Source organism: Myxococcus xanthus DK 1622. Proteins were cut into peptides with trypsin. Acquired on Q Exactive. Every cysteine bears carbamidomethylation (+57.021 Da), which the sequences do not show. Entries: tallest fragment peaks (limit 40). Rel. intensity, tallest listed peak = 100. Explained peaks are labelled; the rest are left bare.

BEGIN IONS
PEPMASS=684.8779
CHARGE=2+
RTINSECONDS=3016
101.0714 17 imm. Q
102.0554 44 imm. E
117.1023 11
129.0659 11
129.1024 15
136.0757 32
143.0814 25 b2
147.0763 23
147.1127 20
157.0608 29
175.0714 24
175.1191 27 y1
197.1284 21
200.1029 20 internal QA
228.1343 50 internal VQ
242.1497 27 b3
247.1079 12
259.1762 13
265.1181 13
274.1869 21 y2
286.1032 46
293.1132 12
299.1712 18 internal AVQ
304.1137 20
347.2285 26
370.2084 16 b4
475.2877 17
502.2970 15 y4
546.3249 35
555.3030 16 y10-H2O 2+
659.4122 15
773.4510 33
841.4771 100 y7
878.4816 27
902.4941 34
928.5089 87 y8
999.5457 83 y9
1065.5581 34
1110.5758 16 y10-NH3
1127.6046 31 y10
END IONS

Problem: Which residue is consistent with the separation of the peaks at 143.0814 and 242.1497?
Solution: The difference is 99.0683, which corresponds to valine (V), residue mass 99.0684.

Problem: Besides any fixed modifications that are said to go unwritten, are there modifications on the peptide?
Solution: None.

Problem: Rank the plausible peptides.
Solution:
1) AAVQASPLEVEVR [99%]
Further peaks fit a co-eluting peptide: SSEYENLAQSLK (2+, m/z 684.84): 147.1127 y1 | 175.0714 b2 | 304.1137 b3 | 347.2285 y3 | 475.2877 y4 | 546.3249 y5 | 659.4122 y6 | 773.4510 y7 | 902.4941 y8 | 1065.5581 y9